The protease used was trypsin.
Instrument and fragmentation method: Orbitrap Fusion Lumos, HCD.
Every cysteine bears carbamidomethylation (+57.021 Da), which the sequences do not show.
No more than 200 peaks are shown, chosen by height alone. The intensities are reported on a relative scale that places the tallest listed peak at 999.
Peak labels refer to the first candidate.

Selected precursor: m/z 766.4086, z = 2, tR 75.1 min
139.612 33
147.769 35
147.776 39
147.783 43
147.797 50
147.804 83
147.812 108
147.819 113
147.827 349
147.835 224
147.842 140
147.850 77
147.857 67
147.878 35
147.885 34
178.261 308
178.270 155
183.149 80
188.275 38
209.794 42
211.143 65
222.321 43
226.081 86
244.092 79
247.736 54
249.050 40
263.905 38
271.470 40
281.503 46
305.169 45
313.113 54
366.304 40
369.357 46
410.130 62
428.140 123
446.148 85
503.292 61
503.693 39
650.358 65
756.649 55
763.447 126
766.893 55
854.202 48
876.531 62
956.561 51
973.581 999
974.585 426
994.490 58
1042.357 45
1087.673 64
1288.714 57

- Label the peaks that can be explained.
  503.292 y4, 650.358 y5, 763.447 y6, 876.531 y7, 973.581 y8, 1288.714 y11, 244.092 b2, 446.148 b4, 956.561 y8-NH3, 226.081 b2-H2O, 313.113 b3-H2O, 428.140 b4-H2O, 974.585 y8 M+1

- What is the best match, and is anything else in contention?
  ENSDIPILFSLQR
Confidence in the match: near certain
Lower-ranked matches: none

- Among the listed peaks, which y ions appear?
  y4, y5, y6, y7, y8 and y11.

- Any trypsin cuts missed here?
  No missed sites.

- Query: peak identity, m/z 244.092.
  m/z 244.092 is due to b2, that is, the first 2 residues (EN), charge 1+.